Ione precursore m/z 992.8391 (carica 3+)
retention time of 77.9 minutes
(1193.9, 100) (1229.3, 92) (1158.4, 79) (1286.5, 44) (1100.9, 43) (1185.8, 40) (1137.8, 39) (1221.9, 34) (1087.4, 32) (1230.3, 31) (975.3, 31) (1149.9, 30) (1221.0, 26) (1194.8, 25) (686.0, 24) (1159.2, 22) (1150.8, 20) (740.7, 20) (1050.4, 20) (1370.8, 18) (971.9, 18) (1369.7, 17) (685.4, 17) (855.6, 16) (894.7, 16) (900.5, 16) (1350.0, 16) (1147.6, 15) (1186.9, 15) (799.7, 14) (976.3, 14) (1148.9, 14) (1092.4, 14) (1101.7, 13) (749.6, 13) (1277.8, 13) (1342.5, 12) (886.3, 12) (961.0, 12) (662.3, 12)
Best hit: FMQLAADTNM[Oxidation]QLVQPTTASQIFHVLR - fair, 65%; FM[Oxidation]QLAADTNMQLVQPTTASQIFHVLR - speculative, 20%
Identified fragments, assuming the first:
y21++	1193.9
y22++	1229.3
y20++	1158.4
y19++	1100.9
b13++ or y13-H2O++	740.7
y18++	1050.4
y12+ 13C	1370.8
y12+	1369.7
y12++	685.4
y15++	855.6
y24+++	900.5
y24++	1350.0
y13++	749.6
b6+	662.3

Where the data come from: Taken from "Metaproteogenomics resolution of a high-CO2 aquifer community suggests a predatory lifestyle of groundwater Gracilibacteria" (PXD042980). Proteins were cut into peptides with trypsin. The peptide ions were fragmented by CID; the mass spectrometer was LTQ Orbitrap Elite. MS2 resolution: low (0.5 m/z tolerance).